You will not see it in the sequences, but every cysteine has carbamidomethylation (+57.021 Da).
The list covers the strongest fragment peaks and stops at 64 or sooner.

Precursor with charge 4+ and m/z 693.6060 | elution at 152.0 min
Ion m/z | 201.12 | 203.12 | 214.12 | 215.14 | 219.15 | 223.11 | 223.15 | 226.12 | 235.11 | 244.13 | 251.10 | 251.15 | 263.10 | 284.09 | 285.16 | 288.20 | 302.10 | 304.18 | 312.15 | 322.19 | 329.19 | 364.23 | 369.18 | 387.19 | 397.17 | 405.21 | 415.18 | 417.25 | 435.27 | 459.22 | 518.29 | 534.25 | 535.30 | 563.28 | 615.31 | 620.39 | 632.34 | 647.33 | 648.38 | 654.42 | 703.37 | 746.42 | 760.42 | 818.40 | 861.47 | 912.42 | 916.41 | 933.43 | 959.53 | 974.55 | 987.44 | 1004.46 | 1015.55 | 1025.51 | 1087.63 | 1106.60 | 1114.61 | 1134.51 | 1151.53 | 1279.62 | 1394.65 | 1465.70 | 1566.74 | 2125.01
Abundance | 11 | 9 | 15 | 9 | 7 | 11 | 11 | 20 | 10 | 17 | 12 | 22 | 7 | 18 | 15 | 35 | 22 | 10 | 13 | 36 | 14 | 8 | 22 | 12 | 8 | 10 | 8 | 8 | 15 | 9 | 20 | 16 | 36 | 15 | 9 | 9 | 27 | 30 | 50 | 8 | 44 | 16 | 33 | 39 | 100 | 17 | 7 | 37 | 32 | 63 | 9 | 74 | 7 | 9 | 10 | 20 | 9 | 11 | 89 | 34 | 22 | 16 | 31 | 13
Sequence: NVAIHLPVDFVTADKFADDANTEIR
Certainty: very high, 99%
Competing matches: none close
Mods: none; Error: +0.8 ppm; Bond coverage: 19 of 24; Stretches of unproven order: N1-V2, I4-H5, P7-D9, I24-R25
Labelled peaks: VT internal 201.12, b2 214.12, IH-CO internal 223.15, DF-CO internal 235.11, DK internal 244.13, IH internal 251.15, DF internal 263.10, b3 285.16, y2 288.20, ADD internal 302.10, PVD internal 312.15, AIH internal 322.19, IHL internal 364.23, VTAD internal 387.19, y3 417.25, AIHL internal 435.27, PVDF internal 459.22, y4 518.29, b5 535.30, y5-NH3 615.31, a6 620.39, y5 632.34, b6 648.38, y6 703.37, y7 818.40, y8-NH3 916.41, y8 933.43, b9 959.53, y9-NH3 987.44, y9 1004.46, b10 1106.60, y10-NH3 1134.51, y10 1151.53, y11 1279.62, y12 1394.65, y13 1465.70, y14 1566.74

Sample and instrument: Species: Schistosoma mansoni. Sample details: material: male posterior third (back end); time: adult, 45 days after mouse infection; sex: male. Digestion: trypsin.